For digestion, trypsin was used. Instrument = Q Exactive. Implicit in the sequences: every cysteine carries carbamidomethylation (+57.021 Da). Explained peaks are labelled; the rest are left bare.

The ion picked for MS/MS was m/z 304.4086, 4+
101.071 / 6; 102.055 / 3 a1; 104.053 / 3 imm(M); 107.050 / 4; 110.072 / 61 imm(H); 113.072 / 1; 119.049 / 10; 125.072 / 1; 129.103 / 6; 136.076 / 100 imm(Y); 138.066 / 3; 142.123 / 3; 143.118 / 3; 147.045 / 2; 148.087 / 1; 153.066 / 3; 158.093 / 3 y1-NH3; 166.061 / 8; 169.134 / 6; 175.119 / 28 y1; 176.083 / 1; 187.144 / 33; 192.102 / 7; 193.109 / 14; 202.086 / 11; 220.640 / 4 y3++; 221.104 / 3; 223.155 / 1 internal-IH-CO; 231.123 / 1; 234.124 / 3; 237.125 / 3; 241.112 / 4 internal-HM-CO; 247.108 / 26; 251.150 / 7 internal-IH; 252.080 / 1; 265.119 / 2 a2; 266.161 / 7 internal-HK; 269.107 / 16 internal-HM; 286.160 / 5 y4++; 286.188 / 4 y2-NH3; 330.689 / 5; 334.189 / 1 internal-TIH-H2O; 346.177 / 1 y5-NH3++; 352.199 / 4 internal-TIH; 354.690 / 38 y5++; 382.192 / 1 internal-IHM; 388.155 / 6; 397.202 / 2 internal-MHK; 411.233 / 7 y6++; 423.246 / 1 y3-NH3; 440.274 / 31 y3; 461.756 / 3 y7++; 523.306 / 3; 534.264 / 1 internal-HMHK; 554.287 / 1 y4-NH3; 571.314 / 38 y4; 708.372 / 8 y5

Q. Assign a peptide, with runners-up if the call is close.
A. EYTIHMHKR
Match confidence: very high